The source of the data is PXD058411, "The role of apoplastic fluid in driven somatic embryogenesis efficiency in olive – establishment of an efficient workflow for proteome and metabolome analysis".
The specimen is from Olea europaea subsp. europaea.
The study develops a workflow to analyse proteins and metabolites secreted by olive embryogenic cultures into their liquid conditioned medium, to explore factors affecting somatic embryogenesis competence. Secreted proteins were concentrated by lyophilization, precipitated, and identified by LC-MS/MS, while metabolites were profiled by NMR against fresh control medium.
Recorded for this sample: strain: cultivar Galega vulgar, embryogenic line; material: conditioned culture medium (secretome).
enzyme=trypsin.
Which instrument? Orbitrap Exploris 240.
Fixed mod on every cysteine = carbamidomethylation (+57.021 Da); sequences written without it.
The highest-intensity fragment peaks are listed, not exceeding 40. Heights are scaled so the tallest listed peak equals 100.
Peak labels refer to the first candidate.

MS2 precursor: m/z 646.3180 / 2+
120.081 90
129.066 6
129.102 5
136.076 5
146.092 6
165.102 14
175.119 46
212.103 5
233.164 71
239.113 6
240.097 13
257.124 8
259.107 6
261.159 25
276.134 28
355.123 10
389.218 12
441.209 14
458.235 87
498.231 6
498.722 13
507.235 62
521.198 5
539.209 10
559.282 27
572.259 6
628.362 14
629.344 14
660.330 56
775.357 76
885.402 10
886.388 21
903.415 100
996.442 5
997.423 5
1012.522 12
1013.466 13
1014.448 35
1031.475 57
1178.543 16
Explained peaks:
- 175.119: y1 +R
- 458.235: y4 +PAD
- 559.282: y5 +T
- 660.330: y6 +T
- 775.357: y7 +D
- 903.415: y8 +Q
- 1031.475: y9 +Q
- 1178.543: y10 +F
- 261.159: b2 +IF
- 389.218: b3 +Q
- 441.209: y4-NH3
- 885.402: y8-H2O
- 886.388: y8-NH3
- 1013.466: y9-H2O
- 1014.448: y9-NH3
- 507.235: y9-H2O(2+)
- 233.164: a2
- 257.124: int. QQ
- 276.134: int. FQ
- 120.081: Imm-F
Rank 1: IFQQDTTPADR - almost certain, 99%
Mods: none | Molecular formula: C55H86N16O20 | Mass error: +0.8 ppm | Observed mass: 1290.621 Da